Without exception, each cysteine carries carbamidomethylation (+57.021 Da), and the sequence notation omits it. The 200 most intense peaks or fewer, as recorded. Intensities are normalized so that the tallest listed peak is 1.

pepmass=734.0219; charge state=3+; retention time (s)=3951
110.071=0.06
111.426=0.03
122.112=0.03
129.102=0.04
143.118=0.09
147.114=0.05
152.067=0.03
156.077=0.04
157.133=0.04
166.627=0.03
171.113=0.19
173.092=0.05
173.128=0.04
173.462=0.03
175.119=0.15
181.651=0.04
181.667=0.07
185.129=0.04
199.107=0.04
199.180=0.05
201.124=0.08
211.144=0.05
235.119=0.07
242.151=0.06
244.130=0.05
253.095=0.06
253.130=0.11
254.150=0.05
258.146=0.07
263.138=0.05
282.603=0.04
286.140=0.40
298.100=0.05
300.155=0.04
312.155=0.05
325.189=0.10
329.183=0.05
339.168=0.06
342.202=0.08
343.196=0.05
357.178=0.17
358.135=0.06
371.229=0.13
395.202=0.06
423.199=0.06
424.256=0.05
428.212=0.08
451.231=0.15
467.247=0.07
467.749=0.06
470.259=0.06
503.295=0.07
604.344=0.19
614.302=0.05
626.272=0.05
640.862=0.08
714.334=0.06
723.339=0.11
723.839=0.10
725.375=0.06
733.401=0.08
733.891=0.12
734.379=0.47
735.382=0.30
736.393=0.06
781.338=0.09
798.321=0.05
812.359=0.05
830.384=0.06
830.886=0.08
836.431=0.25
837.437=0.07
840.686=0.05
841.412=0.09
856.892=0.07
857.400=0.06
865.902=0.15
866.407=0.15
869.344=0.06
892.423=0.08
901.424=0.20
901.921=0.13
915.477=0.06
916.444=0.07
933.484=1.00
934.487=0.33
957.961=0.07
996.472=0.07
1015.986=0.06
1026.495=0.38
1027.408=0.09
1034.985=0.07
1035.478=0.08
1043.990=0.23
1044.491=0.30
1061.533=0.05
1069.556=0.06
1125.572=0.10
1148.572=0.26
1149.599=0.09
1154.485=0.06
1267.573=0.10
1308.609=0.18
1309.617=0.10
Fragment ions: 110.07 (imm(H)); 143.12 (a2); 157.13 (int(LA-CO)); 171.11 (b2); 175.12 (y1); 185.13 (int(LA)); 199.11 (int(PT)); 253.10 (int(DH)); 258.15 (a3); 286.14 (b3); 298.10 (int(HC)); 300.16 (int(DLA)); 329.18 (int(TQV)); 357.18 (int(GDLA)); 423.20 (int(AVDH)); 467.25 (y8^2); 467.75 (y8^2+i); 470.26 (b5); 503.30 (y4); 604.34 (y5); 714.33 (y12-H2O^2); 723.34 (y12^2); 723.84 (y12^2+i); 830.38 (y14^2); 830.89 (y14^2+i); 836.43 (y7); 837.44 (y7+i); 856.89 (y15-H2O^2); 857.40 (y15-H2O^2+i); 865.90 (y15^2); 866.41 (y15^2+i); 892.42 (y16-H2O^2); 901.42 (y16^2); 901.92 (y16^2+i); 915.48 (y8-H2O); 916.44 (y8-NH3); 933.48 (y8); 934.49 (y8+i); 957.96 (y17^2); 1034.99 (y19-H2O^2); 1035.48 (y19-H2O^2+i); 1043.99 (y19^2); 1044.49 (y19^2+i); 1061.53 (y9); 1148.57 (y10); 1267.57 (b12); 1308.61 (y11); 1309.62 (y11+i)
Candidate: IGDLAAVDHCSQPTMTTQVR
ID confidence: 99%
Close rivals: n/a
Mods: only the fixed ones
Formula: C90H150N28O32S2
Precursor mass error: +1.2 ppm
Bonds covered: 15 of 19
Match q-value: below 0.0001
From protein: Conserved protein (Rv2327, P71885)
Position in protein: 62-81
Organism: Mycobacterium tuberculosis
Likely co-fragmented peptide: VAATVGQLNYPTPH/2 at m/z 734.38, with 156.08 (y1); 242.15 (b3); 253.13 (y2); 343.20 (b4); 451.23 (y4); 1125.57 (y10)

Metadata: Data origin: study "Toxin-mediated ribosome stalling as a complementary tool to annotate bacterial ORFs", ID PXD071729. organism=Mycobacterium tuberculosis H37Rv. Enzyme: trypsin. Measured on Orbitrap Eclipse.